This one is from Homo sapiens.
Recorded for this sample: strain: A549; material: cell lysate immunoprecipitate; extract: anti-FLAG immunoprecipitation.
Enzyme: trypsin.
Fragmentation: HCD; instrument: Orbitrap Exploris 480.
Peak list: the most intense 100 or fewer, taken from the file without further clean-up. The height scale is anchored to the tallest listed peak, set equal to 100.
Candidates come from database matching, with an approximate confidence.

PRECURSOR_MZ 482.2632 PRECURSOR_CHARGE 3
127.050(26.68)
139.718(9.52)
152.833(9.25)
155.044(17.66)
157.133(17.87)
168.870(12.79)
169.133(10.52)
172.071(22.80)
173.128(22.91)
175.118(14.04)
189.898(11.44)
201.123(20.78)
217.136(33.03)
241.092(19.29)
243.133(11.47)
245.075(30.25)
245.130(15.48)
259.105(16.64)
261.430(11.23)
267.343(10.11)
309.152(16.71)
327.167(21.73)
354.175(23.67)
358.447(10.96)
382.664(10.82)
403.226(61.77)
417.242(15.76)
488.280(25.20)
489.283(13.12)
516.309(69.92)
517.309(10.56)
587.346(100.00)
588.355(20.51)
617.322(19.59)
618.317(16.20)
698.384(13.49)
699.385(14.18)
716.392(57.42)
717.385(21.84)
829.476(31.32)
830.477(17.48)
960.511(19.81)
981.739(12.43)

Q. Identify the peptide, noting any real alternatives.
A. GNSIIMLEALERV 0.99

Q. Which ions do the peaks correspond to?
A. {"403.23": "y3 +ERV", "516.31": "y4 +L", "587.35": "y5 +A", "716.39": "y6 +E", "829.48": "y7 +L", "960.51": "y8 +M", "172.07": "b2 +GN", "259.11": "b3 +S", "698.38": "y6-H2O", "155.04": "b2-NH3", "241.09": "b3-H2O", "354.18": "b4-H2O", "173.13": "SI-CO internal", "201.12": "SI internal", "217.14": "IM-CO internal", "243.13": "LE internal", "245.13": "IM internal", "517.31": "y4 M+1", "588.36": "y5 M+1", "830.48": "y7 M+1"}

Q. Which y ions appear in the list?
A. y3, y4, y5, y6, y7 and y8.

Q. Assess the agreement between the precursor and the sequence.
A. m/z calculated: 482.2658. Resulting error: -5.4 ppm.